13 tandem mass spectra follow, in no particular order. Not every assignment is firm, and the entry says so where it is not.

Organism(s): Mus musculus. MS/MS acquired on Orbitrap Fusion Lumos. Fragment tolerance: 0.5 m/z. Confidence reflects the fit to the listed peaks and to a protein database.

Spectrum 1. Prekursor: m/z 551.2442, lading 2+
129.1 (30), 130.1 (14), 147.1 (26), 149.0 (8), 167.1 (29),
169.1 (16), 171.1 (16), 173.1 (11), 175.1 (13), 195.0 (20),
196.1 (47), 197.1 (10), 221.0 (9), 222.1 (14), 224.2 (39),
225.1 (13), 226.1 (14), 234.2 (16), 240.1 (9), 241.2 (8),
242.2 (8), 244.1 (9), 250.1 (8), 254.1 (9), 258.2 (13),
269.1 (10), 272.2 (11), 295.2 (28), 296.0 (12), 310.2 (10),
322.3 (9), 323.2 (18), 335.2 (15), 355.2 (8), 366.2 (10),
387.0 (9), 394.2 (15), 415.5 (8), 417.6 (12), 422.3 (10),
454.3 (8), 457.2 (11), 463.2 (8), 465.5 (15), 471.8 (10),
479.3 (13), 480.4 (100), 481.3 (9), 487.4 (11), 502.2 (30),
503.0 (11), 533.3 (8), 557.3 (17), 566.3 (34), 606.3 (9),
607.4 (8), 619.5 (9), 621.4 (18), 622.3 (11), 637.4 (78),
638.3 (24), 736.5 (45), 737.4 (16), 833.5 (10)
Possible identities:
1. TS(+79.97)PVASGSTSK [fair]
2. T(+79.97)SPVASGSTSK [speculative]
The doubt is over which residue is modified.
Protein's organism: Mus musculus
Ion assignments, assuming the first: 129.1: y_1-H2O; 147.1: y_1; 171.1: b_2-H3PO4; 234.2: y_2; 269.1: b_2; 335.2: y_3; 366.2: b_3; 422.3: y_4; 479.3: y_5; 502.2: parent-H3PO4 2+; 566.3: y_6; 637.4: y_7; 638.3: y_7 iso1; 736.5: y_8; 737.4: y_8 iso1; 833.5: y_9

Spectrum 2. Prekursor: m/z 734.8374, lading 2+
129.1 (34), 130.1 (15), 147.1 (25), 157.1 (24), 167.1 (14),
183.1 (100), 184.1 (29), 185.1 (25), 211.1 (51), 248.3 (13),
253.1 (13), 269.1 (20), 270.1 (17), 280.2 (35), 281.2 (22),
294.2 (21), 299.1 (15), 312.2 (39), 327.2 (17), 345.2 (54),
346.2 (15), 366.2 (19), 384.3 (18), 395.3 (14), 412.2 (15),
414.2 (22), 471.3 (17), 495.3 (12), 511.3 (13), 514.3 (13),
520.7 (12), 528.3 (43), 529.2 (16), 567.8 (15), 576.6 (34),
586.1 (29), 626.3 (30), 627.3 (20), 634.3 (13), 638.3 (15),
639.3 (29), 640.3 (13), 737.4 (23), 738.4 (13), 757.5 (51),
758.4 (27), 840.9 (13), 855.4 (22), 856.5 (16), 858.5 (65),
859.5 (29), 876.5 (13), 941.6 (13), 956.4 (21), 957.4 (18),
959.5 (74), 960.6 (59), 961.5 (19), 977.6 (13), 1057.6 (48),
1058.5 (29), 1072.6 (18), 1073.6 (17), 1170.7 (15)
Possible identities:
1. GGSPLTTTQGGS(+79.97)PTK [firm]
Modifications: phosphorylation on S12 | Calculated monoisotopic mass: 1467.6607 Da | Protein's organism: Mus musculus
Ion assignments: 129.1: y_1-H2O; 147.1: y_1; 248.3: y_2; 299.1: b_4; 327.2: y_3-H2O; 345.2: y_3; 384.3: a_5; 412.2: b_5; 414.2: y_4-H3PO4; 471.3: y_5-H3PO4; 495.3: b_6-H2O or y_4-NH3; 528.3: y_6-H3PO4; 529.2: y_6-H3PO4 iso1; 626.3: y_6; 634.3: y_12 2+; 737.4: y_7-NH3; 738.4: y_7-NH3 iso1; 757.5: y_8-H3PO4; 758.4: y_8-H3PO4 iso1; 855.4: y_8; 858.5: y_9-H3PO4; 859.5: y_9-H3PO4 iso1; 956.4: y_9; 959.5: y_10-H3PO4; 1057.6: y_10; 1058.5: y_10 iso1; 1072.6: y_11-H3PO4; 1170.7: y_11

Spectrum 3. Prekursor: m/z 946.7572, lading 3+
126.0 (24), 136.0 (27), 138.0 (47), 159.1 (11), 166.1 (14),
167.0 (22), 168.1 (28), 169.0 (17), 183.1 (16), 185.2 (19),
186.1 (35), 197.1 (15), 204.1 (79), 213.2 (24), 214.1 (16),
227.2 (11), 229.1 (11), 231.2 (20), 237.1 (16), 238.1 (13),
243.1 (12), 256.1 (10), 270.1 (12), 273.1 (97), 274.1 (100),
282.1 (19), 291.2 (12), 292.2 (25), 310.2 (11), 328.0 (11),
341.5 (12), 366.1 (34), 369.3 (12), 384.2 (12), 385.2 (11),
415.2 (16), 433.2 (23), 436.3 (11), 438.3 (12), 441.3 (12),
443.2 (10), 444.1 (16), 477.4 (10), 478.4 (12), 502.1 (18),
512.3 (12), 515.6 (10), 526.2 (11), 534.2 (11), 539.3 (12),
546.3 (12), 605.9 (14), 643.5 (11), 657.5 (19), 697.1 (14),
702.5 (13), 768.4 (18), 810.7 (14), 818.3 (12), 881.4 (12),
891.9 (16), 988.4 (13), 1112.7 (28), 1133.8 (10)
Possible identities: no peptide assigned

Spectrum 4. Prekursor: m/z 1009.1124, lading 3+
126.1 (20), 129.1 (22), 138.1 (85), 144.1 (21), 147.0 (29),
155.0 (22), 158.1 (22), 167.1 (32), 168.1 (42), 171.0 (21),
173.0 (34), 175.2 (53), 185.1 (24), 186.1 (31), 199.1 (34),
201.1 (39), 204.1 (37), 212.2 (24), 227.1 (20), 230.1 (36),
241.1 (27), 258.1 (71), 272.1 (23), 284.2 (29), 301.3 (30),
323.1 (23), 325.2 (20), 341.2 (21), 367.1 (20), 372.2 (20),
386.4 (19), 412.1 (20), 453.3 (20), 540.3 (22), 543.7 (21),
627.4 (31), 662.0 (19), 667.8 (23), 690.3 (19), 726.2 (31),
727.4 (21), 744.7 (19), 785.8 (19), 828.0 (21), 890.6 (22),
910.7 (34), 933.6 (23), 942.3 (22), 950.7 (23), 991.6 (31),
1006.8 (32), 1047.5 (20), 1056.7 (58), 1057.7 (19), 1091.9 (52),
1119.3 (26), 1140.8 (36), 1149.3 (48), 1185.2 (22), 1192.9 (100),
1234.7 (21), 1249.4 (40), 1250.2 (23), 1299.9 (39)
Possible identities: unassigned

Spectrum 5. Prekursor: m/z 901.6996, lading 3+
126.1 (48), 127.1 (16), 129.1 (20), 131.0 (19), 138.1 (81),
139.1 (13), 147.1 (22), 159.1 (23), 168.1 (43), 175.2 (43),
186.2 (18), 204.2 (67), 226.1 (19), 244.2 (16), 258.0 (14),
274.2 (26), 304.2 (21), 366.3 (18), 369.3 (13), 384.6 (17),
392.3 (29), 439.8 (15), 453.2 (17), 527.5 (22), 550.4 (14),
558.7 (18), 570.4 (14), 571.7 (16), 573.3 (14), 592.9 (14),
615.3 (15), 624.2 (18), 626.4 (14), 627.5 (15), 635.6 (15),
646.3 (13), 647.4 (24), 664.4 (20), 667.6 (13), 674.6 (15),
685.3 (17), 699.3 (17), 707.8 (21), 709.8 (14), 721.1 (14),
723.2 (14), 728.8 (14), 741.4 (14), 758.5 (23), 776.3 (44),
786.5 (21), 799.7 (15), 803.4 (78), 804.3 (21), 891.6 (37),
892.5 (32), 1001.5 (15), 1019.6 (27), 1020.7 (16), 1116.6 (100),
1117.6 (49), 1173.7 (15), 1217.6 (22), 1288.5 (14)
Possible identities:
1. SADAGS(+79.97)QKDSDDSAATPQDETIEER [tentative]
2. SADAGSQKDS(+79.97)DDSAATPQDETIEER [speculative]
3. SADAGSQKDSDDS(+79.97)AATPQDETIEER [speculative]
The doubt is over which residue is modified.
Protein's organism: Mus musculus
Ion assignments, assuming the first: 159.1: b_2; 175.2: y_1; 274.2: b_3; 304.2: y_2; 571.7: b_11 2+; 647.4: y_5; 699.3: b_14-H2O 2+; 776.3: y_6; 891.6: y_7; 1001.5: y_8-H2O; 1019.6: y_8; 1020.7: y_8 iso1; 1116.6: y_9; 1117.6: y_9 iso1; 1217.6: y_10; 1288.5: y_11

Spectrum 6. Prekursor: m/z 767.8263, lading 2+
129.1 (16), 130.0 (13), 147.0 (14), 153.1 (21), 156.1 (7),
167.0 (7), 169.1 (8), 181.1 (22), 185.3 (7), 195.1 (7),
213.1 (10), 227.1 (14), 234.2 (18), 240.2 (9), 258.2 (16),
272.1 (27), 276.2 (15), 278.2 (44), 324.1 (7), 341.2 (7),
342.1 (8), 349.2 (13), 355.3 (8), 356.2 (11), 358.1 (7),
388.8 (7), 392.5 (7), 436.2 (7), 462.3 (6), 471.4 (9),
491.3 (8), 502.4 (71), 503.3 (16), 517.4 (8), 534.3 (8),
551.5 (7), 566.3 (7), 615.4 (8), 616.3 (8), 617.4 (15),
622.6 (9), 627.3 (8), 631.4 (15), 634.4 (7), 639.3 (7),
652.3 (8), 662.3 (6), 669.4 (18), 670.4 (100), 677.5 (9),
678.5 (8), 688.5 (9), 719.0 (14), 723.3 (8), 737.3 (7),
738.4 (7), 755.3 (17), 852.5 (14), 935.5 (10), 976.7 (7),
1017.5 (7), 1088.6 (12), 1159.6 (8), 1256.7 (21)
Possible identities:
1. T(+79.97)PPAANQASDPEEK [firm]
Modifications: phosphorylation on T1 | Calculated monoisotopic mass: 1533.6348 Da | Protein's organism: Mus musculus
Ion assignments: 129.1: y_1-H2O; 147.0: y_1; 181.1: b_2-H3PO4; 258.2: y_2-H2O; 276.2: y_2; 278.2: b_3-H3PO4; 349.2: b_4-H3PO4; 358.1: b_3-H2O; 502.4: y_4; 503.3: y_4 iso1; 534.3: b_6-H3PO4; 615.4: b_6-NH3; 617.4: y_5; 662.3: b_7-H3PO4; 677.5: y_13 2+; 719.0: parent-H3PO4 2+; 935.5: b_10-H3PO4; 1017.5: y_9; 1088.6: y_10; 1159.6: y_11; 1256.7: y_12

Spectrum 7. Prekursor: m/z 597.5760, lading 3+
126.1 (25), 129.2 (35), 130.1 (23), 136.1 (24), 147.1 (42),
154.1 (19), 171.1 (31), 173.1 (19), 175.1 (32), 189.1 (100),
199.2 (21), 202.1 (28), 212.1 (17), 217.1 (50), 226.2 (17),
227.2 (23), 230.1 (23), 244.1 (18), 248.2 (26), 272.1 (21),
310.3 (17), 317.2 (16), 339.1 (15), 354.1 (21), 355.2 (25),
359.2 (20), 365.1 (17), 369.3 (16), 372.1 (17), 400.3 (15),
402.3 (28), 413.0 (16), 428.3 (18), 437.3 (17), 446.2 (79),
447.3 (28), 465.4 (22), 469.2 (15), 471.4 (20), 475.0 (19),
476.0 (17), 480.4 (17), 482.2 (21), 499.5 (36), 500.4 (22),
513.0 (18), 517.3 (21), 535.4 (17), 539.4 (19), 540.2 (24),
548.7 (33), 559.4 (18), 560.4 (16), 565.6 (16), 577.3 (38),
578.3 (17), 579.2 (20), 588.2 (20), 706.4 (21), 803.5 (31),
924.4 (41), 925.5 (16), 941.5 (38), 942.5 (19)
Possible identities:
1. SENSSTQSS(+79.97)PEMPTTK [tentative]
2. SENSSTQS(+79.97)SPEMPTTK [speculative]
3. SENSS(+79.97)TQSSPEMPTTK [speculative]
4. SENS(+79.97)STQSSPEMPTTK [speculative]
The doubt is over which residue is modified.
Protein's organism: Mus musculus
Ion assignments, assuming the first: 129.2: y_1-H2O; 147.1: y_1; 175.1: y_3 2+; 189.1: a_2; 217.1: b_2; 248.2: y_2; 402.3: y_7 2+ or b_8-H2O 2+; 428.3: y_4-H2O; 446.2: y_4; 447.3: y_4 iso1; 480.4: y_9-H3PO4 2+; 577.3: y_5; 578.3: y_5 iso1; 706.4: y_6; 803.5: y_7 or y_15-H3PO4 2+

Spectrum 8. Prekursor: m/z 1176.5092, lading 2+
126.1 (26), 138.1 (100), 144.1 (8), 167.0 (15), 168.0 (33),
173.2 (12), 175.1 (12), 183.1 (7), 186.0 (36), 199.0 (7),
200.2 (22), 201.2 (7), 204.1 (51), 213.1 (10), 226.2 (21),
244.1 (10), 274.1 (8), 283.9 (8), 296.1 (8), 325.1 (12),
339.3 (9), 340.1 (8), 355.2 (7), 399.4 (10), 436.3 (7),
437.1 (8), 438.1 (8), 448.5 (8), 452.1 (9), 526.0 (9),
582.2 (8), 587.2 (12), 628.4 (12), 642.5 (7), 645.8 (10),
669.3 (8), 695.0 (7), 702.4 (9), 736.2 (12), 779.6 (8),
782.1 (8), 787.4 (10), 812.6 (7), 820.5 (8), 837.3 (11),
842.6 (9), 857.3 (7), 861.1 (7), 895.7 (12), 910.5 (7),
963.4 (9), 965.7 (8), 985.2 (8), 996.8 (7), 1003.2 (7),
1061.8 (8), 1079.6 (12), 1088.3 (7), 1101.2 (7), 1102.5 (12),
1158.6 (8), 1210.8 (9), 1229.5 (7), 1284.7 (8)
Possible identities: unknown

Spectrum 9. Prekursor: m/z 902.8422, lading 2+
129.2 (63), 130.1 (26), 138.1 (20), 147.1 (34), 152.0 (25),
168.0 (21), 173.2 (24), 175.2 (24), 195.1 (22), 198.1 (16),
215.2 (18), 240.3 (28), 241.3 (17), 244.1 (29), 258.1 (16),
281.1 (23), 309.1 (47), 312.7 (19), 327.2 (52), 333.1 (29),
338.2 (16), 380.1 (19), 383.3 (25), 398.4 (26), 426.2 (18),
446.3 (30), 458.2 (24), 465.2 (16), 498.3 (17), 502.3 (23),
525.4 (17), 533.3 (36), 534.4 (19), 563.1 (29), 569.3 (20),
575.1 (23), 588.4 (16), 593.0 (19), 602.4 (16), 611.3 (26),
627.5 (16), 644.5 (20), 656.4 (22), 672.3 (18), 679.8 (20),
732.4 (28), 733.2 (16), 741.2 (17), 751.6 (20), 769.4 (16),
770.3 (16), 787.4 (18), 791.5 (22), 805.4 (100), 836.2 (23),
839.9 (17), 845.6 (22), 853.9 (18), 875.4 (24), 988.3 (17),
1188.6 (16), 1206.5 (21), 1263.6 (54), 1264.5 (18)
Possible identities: no confident match

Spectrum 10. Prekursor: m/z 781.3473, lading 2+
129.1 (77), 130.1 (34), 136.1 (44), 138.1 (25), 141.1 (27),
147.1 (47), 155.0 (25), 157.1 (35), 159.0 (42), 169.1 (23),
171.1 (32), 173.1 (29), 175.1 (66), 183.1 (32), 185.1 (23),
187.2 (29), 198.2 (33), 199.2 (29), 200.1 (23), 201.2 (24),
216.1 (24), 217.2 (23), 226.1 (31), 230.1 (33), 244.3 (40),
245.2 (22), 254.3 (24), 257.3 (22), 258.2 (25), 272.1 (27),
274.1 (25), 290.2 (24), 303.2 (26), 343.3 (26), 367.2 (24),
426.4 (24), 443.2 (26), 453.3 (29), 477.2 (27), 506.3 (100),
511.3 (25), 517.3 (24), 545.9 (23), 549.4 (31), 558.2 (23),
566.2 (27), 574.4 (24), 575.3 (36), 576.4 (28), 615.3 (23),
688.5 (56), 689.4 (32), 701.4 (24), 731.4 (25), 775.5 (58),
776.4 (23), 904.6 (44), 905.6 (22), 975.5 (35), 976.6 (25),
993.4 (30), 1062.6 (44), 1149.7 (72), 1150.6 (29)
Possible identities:
1. VSQSSAESLS(+79.97)PSFR [good]
Modifications: phosphorylation on S10 | Calculated monoisotopic mass: 1560.6821 Da | Protein's organism: Mus musculus
Ion assignments: 157.1: y_1-H2O; 159.0: a_2; 169.1: b_2-H2O; 175.1: y_1; 187.2: b_2; 506.3: y_4; 575.3: y_5-H3PO4 or y_11-H3PO4 2+; 688.5: y_6-H3PO4 or y_12 2+; 775.5: y_7-H3PO4; 904.6: y_8-H3PO4; 905.6: y_8-H3PO4 iso1; 975.5: y_9-H3PO4; 976.6: y_9-H3PO4 iso1; 1062.6: y_10-H3PO4; 1149.7: y_11-H3PO4; 1150.6: y_11-H3PO4 iso1

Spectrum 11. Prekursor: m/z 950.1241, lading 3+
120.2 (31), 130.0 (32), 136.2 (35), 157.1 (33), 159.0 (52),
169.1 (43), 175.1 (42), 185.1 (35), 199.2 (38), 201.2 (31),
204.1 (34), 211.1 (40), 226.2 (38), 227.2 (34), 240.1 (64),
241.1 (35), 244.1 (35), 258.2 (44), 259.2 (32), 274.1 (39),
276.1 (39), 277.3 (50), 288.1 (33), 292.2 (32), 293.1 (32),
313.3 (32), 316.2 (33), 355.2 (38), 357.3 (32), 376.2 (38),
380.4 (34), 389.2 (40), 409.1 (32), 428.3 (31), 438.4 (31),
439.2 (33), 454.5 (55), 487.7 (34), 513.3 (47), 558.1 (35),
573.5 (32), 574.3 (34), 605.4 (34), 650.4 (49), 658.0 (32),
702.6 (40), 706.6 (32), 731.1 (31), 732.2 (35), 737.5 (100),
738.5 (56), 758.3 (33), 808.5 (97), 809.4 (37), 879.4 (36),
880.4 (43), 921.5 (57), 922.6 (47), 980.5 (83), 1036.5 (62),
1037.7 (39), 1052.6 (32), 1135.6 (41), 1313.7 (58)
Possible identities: no reliable match

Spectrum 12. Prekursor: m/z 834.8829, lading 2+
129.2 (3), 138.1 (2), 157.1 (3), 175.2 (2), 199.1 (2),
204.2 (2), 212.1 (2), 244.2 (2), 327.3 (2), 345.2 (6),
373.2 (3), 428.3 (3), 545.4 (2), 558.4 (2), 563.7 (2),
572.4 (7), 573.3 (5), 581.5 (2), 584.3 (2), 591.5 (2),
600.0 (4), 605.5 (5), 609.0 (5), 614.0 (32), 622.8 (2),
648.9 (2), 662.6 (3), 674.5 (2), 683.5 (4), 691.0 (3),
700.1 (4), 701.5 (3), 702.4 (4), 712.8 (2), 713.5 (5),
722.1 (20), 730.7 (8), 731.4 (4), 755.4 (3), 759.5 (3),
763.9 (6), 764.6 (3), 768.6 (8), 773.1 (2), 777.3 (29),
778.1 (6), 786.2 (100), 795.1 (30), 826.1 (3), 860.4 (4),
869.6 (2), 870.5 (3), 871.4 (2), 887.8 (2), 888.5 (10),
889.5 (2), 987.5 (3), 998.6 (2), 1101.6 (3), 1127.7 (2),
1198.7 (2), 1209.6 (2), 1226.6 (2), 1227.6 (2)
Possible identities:
1. RSEAEEGEVRT(+79.97)PTK [good]
2. RSEAEEGEVRTPT(+79.97)K [speculative]
The doubt is over which residue is modified.
Modifications: phosphorylation on T11 | Calculated monoisotopic mass: 1667.7516 Da | Protein's organism: Mus musculus
Ion assignments, assuming the first: 244.2: b_2; 373.2: b_3; 428.3: y_4-H3PO4; 545.4: a_5; 573.3: b_5; 600.0: y_11-H3PO4 2+; 614.0: b_11-H3PO4 2+; 648.9: y_11 2+; 683.5: y_6-H3PO4; 702.4: b_6; 759.5: b_7; 786.2: parent-H3PO4 2+; 826.1: parent-H2O 2+; 860.4: a_8; 869.6: y_8-H3PO4; 870.5: b_8-H2O; 888.5: b_8; 889.5: b_8 iso1; 987.5: b_9; 998.6: y_9-H3PO4; 1127.7: y_10-H3PO4; 1198.7: y_11-H3PO4; 1226.6: b_11-H3PO4; 1227.6: b_11-H3PO4 iso1

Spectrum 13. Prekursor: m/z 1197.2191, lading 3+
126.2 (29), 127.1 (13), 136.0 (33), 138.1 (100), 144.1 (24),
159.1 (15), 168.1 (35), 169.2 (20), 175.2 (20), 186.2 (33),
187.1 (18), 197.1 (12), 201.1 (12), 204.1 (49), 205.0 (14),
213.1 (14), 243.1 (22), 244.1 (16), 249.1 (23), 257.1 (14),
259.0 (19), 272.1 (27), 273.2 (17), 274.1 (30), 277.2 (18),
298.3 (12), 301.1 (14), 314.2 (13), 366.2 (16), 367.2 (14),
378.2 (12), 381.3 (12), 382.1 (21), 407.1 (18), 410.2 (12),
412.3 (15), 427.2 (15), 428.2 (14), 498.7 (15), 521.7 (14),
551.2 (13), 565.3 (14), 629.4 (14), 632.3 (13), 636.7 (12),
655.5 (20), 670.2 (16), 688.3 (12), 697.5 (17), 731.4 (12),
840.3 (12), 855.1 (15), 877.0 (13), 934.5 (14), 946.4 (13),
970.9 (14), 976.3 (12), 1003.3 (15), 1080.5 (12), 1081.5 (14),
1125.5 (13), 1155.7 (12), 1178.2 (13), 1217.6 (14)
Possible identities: no confident match